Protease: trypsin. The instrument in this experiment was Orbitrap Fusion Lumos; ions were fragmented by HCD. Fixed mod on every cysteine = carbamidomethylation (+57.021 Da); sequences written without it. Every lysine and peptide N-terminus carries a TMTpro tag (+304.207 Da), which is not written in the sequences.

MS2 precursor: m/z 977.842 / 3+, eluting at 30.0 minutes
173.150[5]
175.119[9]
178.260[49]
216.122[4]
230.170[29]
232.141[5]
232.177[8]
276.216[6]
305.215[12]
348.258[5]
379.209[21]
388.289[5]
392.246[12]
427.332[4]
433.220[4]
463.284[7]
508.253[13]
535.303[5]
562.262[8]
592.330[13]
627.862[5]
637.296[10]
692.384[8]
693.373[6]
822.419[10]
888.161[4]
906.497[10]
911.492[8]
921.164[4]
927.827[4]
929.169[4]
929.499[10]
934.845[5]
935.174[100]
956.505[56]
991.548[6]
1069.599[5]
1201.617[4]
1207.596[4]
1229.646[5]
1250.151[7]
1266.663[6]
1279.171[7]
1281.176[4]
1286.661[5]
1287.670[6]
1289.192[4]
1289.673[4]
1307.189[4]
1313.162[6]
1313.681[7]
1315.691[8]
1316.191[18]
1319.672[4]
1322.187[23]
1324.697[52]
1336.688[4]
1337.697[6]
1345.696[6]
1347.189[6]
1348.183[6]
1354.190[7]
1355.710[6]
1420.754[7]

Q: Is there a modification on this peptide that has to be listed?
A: Yes, the peptide is modified: oxidation on M8 and oxidation on M11.

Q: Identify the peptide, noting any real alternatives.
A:
- SAETEKEM[Oxidation]ANM[Oxidation]KEEFGR (confident, 99%)

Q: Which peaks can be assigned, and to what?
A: 175.12 (y(1)), 232.14 (y(2)), 305.22 (tag ion), 379.21 (y(3)), 392.25 (b(1)), 463.28 (b(2)), 508.25 (y(4)), 535.30 (y(6)^2+), 592.33 (b(3)), 627.86 (b(6)^2+), 637.30 (y(5)), 692.38 (b(7)^2+), 693.37 (b(4)), 822.42 (b(5)), 956.51 (p-CH4SO^3+), 1069.60 (y(6))

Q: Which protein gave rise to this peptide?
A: Myosin-6 (Myh6, Q02566), residues 844 to 860.

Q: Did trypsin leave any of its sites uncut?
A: Yes: after K6 and K12 (2 in all).

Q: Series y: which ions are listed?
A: y1, y2, y3, y4, y5 and y6.

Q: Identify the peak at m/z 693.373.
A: Identity of m/z 693.373: b(4) - the first 4 residues (SAET), charge 1+.